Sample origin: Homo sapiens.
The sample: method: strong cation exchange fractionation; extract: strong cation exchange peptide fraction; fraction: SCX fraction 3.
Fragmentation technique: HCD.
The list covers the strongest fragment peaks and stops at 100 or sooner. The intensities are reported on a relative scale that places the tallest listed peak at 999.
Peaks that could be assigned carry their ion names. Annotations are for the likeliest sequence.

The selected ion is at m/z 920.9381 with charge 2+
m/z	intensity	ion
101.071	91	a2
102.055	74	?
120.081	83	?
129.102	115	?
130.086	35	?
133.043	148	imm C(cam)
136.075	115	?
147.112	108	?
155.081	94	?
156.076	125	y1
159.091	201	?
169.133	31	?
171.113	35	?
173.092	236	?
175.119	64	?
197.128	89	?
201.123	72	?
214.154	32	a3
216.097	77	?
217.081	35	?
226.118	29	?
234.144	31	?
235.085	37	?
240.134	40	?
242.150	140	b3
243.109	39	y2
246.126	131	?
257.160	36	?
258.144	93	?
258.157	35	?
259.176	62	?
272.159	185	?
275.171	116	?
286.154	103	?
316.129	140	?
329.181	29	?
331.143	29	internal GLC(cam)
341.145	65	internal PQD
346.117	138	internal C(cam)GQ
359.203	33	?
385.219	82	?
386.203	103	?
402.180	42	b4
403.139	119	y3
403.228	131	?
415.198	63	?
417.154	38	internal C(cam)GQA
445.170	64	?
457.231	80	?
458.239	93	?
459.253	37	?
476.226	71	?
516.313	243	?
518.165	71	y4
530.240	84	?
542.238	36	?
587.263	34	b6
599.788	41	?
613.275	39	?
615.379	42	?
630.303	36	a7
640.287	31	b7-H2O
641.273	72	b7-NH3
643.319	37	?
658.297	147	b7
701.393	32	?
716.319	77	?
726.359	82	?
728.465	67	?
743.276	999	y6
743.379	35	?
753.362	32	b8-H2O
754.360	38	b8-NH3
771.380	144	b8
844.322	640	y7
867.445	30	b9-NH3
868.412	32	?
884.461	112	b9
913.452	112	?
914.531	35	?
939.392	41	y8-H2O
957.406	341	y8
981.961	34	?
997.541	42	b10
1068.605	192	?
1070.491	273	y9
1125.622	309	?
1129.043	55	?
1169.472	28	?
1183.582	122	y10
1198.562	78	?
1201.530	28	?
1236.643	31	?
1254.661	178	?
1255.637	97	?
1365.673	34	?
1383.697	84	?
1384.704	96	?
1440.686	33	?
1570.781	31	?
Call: AGLC(cam)GQALLLTPQDC(cam)SH
Posterior probability: 99%
Chemical formula: C76H125N23O26S2
Calculated mass: 1839.8608 Da
Cleavages seen: 12 of 16
Protein's organism: Homo sapiens
Observed mass: 1839.862 Da